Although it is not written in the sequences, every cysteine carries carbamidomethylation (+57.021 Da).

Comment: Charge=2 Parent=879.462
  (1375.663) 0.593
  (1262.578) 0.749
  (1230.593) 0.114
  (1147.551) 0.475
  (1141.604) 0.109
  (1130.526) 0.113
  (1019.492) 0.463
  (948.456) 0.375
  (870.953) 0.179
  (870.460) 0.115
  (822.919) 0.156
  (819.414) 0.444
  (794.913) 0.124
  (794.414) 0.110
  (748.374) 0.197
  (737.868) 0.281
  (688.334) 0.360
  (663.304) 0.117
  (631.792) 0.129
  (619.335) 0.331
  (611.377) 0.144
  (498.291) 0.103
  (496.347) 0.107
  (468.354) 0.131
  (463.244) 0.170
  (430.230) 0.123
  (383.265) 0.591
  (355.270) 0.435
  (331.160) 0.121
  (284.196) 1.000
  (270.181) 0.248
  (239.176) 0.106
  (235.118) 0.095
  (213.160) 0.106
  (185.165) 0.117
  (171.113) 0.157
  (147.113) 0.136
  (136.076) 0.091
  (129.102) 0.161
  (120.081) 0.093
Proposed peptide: LGLVLDQAEAEGVCRK
Assignment confidence: very strong
Lower-ranked matches: nothing close
Molecular formula: C74H128N22O25S
Protein match: Calcyphosin (CAPS, Q13938)
Location: 139-154
Stretches of unproven order: G12-V13, C14-R15
Labelled peaks: 129.102: y1-18, 147.113: y1, 171.113: b2, 185.165: int LV-28, 213.160: int LV, 270.181: int GLV, 284.196: b3, 355.270: a4, 383.265: b4, 463.244: y3, 468.354: a5, 496.347: b5, 611.377: b6, 619.335: y5, 631.792: y11^2+, 688.334: y12^2+, 737.868: y13^2+, 748.374: y6, 794.414: y14^2+, 794.913: y14^2+ M+1, 819.414: y7, 822.919: y15^2+, 870.460: parent-18^2+, 870.953: parent-17^2+, 948.456: y8, 1019.492: y9, 1130.526: y10-17, 1147.551: y10, 1262.578: y11, 1375.663: y12

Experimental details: The sample originates from Homo sapiens. Sample conditions: material: cell line; strain: PEO4. The protease here was trypsin. The fragments were produced by HCD.